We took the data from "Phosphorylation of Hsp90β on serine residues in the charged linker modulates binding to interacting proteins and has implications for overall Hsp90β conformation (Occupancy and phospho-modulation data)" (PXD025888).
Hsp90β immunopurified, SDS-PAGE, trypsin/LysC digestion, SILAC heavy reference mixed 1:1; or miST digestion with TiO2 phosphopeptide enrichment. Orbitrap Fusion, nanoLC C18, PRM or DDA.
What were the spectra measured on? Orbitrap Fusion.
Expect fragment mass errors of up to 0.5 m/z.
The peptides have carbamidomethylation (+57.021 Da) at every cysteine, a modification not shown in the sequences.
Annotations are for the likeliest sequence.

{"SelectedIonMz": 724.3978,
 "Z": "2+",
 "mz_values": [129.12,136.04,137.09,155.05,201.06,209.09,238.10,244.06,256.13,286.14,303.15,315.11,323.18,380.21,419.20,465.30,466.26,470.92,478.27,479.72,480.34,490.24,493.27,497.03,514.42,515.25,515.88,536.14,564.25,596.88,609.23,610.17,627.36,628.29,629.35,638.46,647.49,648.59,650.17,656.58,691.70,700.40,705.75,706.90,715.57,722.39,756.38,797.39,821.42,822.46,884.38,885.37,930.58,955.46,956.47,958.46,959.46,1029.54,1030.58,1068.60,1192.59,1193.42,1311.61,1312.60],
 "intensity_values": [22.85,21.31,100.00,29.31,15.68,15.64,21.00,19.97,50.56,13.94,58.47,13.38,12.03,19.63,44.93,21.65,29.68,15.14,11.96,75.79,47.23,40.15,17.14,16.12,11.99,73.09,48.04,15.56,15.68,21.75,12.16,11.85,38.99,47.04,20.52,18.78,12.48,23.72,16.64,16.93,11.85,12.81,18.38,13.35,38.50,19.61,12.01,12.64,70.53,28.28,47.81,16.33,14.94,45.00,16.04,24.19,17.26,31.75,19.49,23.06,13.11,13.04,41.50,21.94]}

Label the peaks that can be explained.
155.05 y1; 256.13 y2; 419.20 y3; 490.24 y4; 627.36 y5; 797.39 y7; 884.38 y8; 955.46 y9; 478.27 y9^2+; 1068.60 y10; 628.29 y12^2+; 1311.61 y13; 656.58 y13^2+; 380.21 b4; 493.27 b5; 564.25 b6; 722.39 b8; 821.42 b9; 958.46 b10; 479.72 b10^2+; 1029.54 b11; 515.25 b11^2+; 1192.59 b12; 596.88 b12^2+; 137.09 y1-H2O; 238.10 y2-H2O; 609.23 y5-H2O; 465.30 a5; 647.49 b13^2+ or y13-H2O^2+; 715.57 parent-H2O^2+; 136.04 Y immonium; 822.46 b9 isotope; 885.37 y8 isotope; 956.47 y9 isotope; 959.46 b10 isotope; 1030.58 b11 isotope; 1312.60 y13 isotope

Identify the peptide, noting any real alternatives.
K[+8.0142]GGELASAVHAYTK[+8.0142], 99%

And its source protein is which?
Gamma-tubulin complex component 3 (TUBGCP3, Q96CW5), residues 392 to 405.

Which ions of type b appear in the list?
b4, b5, b6, b8, b9, b10, b11 and b12.